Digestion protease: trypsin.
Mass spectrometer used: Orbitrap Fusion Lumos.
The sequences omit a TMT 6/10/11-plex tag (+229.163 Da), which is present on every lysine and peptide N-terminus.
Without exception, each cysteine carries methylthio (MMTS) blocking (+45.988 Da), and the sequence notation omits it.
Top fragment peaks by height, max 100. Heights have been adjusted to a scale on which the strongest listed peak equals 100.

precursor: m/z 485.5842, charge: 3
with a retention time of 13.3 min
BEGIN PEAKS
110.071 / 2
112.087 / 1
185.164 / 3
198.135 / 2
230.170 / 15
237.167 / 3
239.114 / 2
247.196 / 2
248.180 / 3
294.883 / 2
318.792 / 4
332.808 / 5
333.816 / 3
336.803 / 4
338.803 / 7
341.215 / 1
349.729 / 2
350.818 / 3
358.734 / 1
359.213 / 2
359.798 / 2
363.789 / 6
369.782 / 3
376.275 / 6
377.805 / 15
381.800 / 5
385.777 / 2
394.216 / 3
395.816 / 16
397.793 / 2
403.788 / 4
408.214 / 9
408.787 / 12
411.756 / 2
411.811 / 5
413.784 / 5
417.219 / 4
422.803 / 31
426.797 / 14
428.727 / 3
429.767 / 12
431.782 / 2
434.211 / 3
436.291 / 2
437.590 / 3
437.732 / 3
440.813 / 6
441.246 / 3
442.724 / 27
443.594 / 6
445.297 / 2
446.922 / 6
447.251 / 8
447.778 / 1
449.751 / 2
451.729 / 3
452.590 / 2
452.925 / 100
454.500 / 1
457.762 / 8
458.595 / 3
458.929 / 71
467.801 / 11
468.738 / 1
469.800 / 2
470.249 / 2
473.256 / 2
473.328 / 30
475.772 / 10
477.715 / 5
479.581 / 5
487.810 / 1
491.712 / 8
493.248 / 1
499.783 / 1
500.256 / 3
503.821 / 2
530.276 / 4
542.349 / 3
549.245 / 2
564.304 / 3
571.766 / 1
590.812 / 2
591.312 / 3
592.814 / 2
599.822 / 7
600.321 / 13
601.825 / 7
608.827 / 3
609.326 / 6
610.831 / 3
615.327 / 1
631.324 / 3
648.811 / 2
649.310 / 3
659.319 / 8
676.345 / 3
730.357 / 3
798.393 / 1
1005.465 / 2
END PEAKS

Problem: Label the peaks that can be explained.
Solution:
mz,ion
376.275,y1 +K
473.328,y2 +P
237.167,y2++
359.213,b1 +E
473.256,b2 +N
530.276,b3 +G
659.319,b4 +E
408.214,b5++ +R
491.712,b6++ +S[+79.9663]
542.349,y3-H3PO4
349.729,y4-H3PO4++
499.783,y7-H3PO4++
798.393,b5-NH3
442.724,b6-H3PO4++
631.324,a4
452.925,p-H3PO4+++
479.581,p-H2O+++
112.087,immonium R-NH3
230.170,tag ion

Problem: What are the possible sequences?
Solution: ENGERS[+79.9663]PK
Match probability: 99%

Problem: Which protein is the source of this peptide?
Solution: CRK SH3-binding GNRP (Rapgef1, Q3UHC1), residues 791 to 798.

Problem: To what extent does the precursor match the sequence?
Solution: The deviation from the calculated m/z of 485.5850 is -1.7 ppm.

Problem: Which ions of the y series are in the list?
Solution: y1 and y2.

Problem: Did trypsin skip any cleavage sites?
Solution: The missed-cleavage count is 1, with no cut after R5.